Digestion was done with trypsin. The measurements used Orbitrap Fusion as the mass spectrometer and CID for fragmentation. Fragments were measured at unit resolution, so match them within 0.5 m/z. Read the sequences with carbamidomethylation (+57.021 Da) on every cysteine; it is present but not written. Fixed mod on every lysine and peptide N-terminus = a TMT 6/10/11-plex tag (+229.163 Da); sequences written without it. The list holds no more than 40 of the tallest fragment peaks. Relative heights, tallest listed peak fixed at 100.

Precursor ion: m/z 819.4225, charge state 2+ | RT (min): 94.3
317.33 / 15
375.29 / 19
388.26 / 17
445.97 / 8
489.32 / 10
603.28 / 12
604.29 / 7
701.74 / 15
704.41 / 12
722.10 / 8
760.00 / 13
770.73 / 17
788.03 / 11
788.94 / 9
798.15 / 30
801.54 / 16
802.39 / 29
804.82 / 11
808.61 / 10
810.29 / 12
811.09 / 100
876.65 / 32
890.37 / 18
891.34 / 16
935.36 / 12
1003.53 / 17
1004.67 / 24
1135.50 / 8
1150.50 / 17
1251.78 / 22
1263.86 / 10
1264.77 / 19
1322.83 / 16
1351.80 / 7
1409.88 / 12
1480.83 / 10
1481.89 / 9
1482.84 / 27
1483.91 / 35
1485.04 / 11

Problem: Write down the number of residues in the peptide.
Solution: A total of 13 residues.

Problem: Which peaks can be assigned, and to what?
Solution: 375.29: y3, 317.33: b1, 388.26: b2, 489.32: b3, 603.28: b4, 704.41: b5, 890.37: b7, 1003.53: b8, 801.54: y7-H2O or b6-H2O, 802.39: b6-NH3 or y7-NH3, 810.29: parent-H2O(2+)

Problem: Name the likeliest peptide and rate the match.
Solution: SATNTDAIMESLR [99%]

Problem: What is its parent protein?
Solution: E3 ubiquitin-protein ligase (PAPYR_5673, A0ABQ8UGX6), residues 3808 to 3820.

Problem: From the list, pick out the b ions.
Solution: b1, b2, b3, b4, b5, b7 and b8.

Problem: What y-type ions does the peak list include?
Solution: y3.

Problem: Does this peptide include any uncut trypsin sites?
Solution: None were missed.